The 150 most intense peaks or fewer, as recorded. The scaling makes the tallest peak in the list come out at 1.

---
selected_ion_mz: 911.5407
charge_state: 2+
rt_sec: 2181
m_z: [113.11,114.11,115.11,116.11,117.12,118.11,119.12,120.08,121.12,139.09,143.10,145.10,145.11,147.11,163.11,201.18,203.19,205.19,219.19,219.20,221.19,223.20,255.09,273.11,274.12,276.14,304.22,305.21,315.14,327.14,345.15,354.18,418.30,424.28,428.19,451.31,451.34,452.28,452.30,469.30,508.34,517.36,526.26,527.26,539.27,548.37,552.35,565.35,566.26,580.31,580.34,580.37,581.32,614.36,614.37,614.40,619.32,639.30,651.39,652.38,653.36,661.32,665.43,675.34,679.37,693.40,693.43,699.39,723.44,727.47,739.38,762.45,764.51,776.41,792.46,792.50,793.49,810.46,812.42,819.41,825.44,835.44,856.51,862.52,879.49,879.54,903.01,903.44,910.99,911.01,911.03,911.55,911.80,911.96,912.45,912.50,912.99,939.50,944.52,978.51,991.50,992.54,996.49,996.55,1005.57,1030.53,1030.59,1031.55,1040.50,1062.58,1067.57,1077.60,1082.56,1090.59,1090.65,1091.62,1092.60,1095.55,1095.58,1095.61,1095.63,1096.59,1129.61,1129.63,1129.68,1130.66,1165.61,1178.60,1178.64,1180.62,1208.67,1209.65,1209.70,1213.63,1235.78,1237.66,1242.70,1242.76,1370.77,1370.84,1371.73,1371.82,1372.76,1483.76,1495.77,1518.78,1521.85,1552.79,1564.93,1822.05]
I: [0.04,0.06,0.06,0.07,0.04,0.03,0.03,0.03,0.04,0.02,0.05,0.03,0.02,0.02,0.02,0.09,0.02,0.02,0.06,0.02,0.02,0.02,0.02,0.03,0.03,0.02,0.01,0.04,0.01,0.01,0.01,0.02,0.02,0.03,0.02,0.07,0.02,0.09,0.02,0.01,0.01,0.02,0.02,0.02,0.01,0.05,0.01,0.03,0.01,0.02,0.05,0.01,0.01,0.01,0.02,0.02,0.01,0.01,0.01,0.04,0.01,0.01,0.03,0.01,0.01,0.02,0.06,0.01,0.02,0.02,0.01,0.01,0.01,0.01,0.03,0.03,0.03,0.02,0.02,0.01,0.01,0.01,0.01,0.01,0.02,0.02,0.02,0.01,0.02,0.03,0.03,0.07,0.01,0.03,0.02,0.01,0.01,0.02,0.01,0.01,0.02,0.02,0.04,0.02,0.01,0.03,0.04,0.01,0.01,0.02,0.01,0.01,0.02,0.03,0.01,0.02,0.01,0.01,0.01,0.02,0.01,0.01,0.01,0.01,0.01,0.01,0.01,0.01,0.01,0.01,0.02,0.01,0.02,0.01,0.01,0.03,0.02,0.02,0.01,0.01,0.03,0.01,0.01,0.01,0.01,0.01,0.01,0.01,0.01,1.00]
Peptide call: [iTRAQ8plex]-FQLVSSEIYK[iTRAQ8plex] (99%)
Modified residues: an iTRAQ 8-plex tag on the N-terminus and an iTRAQ 8-plex tag on K10 | Elemental formula: C71[13C]14H136N18[15N]2O23 | Calculated mass: 1821.0498 Da | Matched intensity: 22% | Backbone bonds with an ion: 8 of 9 | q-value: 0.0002 | Observed mass: 1821.067 Da | Residues the ladder does not order: none
What each peak is: 113.11 -> tag reporter, 114.11 -> tag reporter, 115.11 -> tag reporter, 116.11 -> tag reporter, 117.12 -> tag reporter, 118.11 -> tag reporter, 119.12 -> tag reporter, 305.21 -> whole tag, 424.28 -> a1, 451.31 -> y1, 452.28 -> b1, 552.35 -> a2, 580.34 -> b2, 614.37 -> y2, 665.43 -> a3, 693.43 -> b3, 727.47 -> y3, 792.50 -> b4, 856.51 -> y4, 903.01 -> parent-NH3 2+, 1030.59 -> y6, 1077.60 -> b7-H2O, 1095.61 -> b7, 1129.63 -> y7, 1208.67 -> b8, 1370.77 -> y9, 1371.73 -> b9

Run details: The sample analysed here came from Arachis hypogaea. Sample details: run type: fraction series; material: shell; extract: high-pH reversed-phase peptide fraction; itraq channels: mixed treatment conditions. The peptides result from digestion with trypsin. Acquired on TripleTOF 5600.